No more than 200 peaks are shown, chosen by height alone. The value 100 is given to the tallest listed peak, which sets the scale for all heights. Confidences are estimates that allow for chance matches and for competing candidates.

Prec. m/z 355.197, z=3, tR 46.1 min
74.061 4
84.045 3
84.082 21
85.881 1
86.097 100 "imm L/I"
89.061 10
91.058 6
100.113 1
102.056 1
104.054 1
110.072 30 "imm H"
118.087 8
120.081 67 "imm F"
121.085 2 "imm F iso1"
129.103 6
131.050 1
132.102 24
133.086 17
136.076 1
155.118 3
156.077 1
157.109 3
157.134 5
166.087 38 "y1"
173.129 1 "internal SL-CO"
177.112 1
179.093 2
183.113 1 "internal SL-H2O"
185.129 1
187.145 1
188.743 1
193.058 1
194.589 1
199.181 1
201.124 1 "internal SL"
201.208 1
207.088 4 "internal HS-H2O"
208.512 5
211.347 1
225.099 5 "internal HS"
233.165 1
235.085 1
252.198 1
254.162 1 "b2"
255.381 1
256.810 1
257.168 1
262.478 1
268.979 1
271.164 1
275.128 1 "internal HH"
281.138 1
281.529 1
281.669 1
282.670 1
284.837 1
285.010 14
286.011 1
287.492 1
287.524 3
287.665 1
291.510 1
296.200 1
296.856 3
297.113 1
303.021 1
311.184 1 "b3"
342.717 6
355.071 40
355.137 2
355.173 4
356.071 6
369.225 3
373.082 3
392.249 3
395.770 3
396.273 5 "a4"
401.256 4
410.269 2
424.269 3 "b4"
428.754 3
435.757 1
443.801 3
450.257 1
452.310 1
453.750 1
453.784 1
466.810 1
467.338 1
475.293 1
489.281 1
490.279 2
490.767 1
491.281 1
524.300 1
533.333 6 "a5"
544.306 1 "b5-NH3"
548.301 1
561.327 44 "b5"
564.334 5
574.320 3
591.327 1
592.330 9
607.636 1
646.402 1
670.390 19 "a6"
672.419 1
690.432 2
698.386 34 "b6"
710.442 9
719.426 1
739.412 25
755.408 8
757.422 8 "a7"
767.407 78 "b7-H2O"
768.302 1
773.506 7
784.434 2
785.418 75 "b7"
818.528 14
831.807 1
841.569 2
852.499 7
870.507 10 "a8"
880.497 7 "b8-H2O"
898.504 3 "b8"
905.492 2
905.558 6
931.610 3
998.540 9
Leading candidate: RPGIHHSLF
Confidence in the match: secure
Mods: none | Chemical formula: C49H74N16O11 | Calculated mass: 1062.5723 Da | Explained intensity: 59% | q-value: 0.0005 | Protein match: Melanoma-associated antigen D2 (MAGED2, Q9UNF1) | Residues: 401-409 | Order taken from the database: R1-P2

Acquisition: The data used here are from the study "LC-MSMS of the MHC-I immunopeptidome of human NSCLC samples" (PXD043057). The sample derives from Homo sapiens. Recorded for this sample: material: lung tumor tissue; clinical group: non-small cell lung carcinoma; extract: MHC class I immunoprecipitation (W6/32), eluted peptides. The spectra come from peptides that were not subjected to protease digestion. MS/MS acquired on orbitrap.